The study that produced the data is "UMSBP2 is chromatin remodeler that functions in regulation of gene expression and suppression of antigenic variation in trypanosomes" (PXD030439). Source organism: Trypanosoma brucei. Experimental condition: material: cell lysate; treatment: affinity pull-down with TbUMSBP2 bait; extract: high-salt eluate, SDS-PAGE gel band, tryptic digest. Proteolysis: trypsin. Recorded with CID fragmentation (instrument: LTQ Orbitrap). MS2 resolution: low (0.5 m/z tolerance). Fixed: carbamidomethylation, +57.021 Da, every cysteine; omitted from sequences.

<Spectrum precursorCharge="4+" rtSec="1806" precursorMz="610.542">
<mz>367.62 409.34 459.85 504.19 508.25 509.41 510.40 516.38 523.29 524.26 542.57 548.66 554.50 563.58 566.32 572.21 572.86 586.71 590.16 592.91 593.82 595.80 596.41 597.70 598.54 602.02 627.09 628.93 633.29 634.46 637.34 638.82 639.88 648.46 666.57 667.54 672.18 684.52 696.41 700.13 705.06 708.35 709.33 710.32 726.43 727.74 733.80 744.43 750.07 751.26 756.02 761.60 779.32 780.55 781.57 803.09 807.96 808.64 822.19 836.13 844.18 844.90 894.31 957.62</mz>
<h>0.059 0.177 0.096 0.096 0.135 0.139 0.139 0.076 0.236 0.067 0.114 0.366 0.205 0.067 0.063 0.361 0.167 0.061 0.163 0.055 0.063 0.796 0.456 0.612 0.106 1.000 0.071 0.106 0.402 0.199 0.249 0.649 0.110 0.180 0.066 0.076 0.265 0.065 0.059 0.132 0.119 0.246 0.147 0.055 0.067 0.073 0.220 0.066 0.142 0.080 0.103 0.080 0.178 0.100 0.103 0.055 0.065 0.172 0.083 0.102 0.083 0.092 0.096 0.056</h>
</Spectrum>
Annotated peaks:
602.02 b16 3+
638.82 y17 3+
637.34 y5
708.35 y6
523.29 y4
648.46 y12 2+
779.32 y7
409.34 y3
572.86 b9 2+
709.33 y6 13C
508.25 b4-H2O or y14 3+
705.06 y13 2+
894.31 y8
459.85 b7 2+
761.60 y14 2+
524.26 y4 13C
957.62 y17 2+
Putative peptide: QLFHPEQLISGKEDAANNYAR with a calcium ion in place of two protons (+37.947 Da); the site is not settled (very likely)
Protein: Tubulin alpha chain (TB927.1.2340, Q4GYY5)